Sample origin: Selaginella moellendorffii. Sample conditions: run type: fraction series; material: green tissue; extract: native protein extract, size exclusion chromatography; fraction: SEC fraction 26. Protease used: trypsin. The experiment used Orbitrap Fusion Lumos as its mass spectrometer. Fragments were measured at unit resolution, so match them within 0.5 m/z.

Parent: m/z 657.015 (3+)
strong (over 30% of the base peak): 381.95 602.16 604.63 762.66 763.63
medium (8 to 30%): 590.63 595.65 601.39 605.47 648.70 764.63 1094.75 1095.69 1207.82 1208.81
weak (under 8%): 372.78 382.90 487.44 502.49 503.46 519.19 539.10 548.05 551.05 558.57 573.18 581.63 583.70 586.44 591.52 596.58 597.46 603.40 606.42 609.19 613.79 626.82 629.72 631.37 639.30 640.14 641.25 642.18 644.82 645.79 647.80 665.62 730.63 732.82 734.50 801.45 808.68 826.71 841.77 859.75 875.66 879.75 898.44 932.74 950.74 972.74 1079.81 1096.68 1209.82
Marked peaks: 502.49 [y4+]; 665.62 [y5+]; 762.66 [y6+]; 381.95 [y6++]; 875.66 [y7+]; 932.74 [y8+]; 950.74 [b8+]; 1094.75 [b10+]; 548.05 [b10++]; 1207.82 [b11+]; 604.63 [b11++]; 841.77 [b15++]; 595.65 [b11-H2O++]; 763.63 [y6+ isotope]; 1095.69 [b10+ isotope]; 1208.81 [b11+ isotope]
Proposed peptide: KAEEYLSESGIPYTIIR
Confidence: very high, 99%
Formula: C89H141N21O29; Monoisotopic mass: 1968.0204 Da; Matched intensity: 61%; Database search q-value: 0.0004; Stretches of unproven order: K1-E8, T14-I15, I16-R17